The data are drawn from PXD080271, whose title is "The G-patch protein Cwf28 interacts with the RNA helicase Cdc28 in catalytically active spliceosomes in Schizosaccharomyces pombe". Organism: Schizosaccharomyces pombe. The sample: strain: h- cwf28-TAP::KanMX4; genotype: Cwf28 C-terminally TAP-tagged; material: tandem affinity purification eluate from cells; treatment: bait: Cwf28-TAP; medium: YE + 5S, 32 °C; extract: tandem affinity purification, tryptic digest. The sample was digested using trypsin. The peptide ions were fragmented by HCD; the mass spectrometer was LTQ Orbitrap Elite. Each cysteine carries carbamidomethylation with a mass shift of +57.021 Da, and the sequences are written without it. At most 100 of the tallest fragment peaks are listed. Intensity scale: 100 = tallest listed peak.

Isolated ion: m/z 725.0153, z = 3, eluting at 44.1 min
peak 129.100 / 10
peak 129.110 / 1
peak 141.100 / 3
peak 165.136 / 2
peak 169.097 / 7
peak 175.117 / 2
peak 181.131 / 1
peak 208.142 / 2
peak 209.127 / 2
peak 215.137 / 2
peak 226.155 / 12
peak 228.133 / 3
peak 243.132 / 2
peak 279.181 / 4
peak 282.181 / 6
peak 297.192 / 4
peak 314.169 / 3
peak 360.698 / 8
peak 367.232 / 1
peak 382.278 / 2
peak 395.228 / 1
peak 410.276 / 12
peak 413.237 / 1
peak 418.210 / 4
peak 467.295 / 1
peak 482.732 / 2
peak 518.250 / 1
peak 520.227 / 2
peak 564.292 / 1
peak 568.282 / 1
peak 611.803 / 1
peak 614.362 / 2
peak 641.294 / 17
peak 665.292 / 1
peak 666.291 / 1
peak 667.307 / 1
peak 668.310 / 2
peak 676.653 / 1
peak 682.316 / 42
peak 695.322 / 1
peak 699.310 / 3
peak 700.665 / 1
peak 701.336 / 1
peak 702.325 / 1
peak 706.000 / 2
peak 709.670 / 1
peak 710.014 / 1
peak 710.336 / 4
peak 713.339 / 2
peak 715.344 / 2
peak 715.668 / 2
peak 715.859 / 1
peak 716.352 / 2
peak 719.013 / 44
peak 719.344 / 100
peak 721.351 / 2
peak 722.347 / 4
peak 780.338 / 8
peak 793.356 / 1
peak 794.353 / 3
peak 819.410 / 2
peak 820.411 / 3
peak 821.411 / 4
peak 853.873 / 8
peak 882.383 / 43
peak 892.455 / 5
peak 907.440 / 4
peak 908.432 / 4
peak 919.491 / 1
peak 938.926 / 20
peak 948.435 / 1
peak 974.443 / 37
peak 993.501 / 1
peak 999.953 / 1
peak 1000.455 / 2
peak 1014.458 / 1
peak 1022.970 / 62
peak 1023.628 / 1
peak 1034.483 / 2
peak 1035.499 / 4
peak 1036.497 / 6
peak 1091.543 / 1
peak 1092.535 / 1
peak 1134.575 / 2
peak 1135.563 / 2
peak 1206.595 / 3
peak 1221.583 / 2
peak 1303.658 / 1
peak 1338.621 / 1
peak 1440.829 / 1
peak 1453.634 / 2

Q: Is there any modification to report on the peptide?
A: No, there is none to report.

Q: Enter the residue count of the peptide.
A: Peptide length = 18 residues.

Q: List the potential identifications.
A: KPAIGFYDTSEEDRQNFR [99%]

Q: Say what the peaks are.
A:
- 719.344: precursor-17(3+)
- 1022.970: y17(2+)
- 719.013: precursor-18(3+)
- 882.383: y14(2+)
- 682.316: y17(3+)
- 974.443: y16(2+)
- 938.926: y15(2+)
- 641.294: y10(2+)
- 226.155: b2
- 410.276: b4
- 853.873: y13(2+)
- 360.698: y5(2+)
- 780.338: y12(2+)
- 169.097: int. PA
- 282.181: int. PAI
- 892.455: b8
- 418.210: y6(2+)
- 297.192: b3
- 279.181: b3-18
- 208.142: b2-18
- 209.127: b2-17
- 382.278: a4
- 482.732: y7(2+)
- 1453.634: b13
- 1000.455: b17(2+) 13C
- 614.362: b6
- 175.117: y1
- 1338.621: b12
- 467.295: b5
- 1014.458: y17-17(2+)
- 564.292: y4
- 999.953: b17(2+)
- 993.501: b9